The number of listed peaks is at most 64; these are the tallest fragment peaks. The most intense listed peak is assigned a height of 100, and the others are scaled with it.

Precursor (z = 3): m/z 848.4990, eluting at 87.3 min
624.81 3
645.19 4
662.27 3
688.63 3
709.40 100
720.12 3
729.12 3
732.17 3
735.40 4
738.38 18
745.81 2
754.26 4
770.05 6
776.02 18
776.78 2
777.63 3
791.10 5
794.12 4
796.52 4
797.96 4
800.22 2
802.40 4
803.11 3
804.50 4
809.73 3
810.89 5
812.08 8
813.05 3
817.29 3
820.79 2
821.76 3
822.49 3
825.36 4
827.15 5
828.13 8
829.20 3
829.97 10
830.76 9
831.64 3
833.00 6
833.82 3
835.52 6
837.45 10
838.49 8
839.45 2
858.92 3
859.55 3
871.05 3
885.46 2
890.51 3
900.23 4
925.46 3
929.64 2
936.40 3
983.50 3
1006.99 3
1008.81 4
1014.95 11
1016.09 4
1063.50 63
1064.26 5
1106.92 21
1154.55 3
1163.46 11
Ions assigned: y9 at 837.45; y20^2+ at 1014.95; y21^2+ at 1063.50; y22^2+ at 1106.92; y23^2+ at 1163.46; y23^3+ at 776.02; y14^2+ or y21^3+ at 709.40; y22^3+ or y15^2+ at 738.38
Sequence: AFLSPPTLLEGPLR(+14.02)LSPLLPGGGGR(+14.02)
Match confidence: moderate

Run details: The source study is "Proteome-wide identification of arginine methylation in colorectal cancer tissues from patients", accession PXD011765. Sample organism: Homo sapiens. Proteins were cut into peptides with trypsin. Which instrument and fragmentation? LTQ Orbitrap Velos and CID. Low-resolution MS/MS; allow 0.5 m/z on fragment masses.